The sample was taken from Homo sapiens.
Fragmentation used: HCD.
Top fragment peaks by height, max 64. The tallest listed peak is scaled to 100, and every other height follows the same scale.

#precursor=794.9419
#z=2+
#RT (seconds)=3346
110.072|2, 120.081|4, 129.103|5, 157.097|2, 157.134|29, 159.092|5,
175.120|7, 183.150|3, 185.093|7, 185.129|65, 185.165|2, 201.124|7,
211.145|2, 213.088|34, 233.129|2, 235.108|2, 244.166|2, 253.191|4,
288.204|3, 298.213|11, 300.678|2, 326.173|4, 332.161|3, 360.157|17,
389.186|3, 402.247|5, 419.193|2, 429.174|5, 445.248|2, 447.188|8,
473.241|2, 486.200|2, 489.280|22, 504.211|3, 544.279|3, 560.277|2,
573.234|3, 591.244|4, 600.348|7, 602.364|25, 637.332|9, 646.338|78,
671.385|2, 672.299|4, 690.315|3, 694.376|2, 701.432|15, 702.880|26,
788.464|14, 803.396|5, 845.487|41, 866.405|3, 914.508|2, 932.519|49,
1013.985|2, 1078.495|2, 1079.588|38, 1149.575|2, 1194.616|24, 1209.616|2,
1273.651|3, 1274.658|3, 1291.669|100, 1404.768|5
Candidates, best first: {"AILPDFSGSVISNIR": 0.99}
Calculated mass: 1587.8621 Da
Bond coverage: 13 of 14
Source protein: Probable methyltransferase-like protein 25 (METTL25, Q8N6Q8)
Position in protein: 276-290
Precursor neutral mass: 1587.869 Da
Residues whose order the peaks leave open: A1-I2
Assignments: imm. F = 120.081 | a2 = 157.134 | y1 = 175.120 | int LP-CO = 183.150 | int PD-CO = 185.093 | b2 = 185.129 | int IS = 201.124 | int LP = 211.145 | int PD = 213.088 | int FS = 235.108 | y2 = 288.204 | b3 = 298.213 | int LPD = 326.173 | int PDF = 360.157 | y3 = 402.247 | int PDFS = 447.188 | int LPDF = 473.241 | y4 = 489.280 | int PDFSG = 504.211 | int PDFSGS = 591.244 | y5 = 602.364 | y12-H2O^2 = 637.332 | y12^2 = 646.338 | y6 = 701.432 | y13^2 = 702.880 | y7 = 788.464 | y8 = 845.487 | y9-H2O = 914.508 | y9 = 932.519 | y10 = 1079.588 | y11 = 1194.616 | y12-H2O = 1273.651 | y12-H2O iso1 = 1274.658 | y12 = 1291.669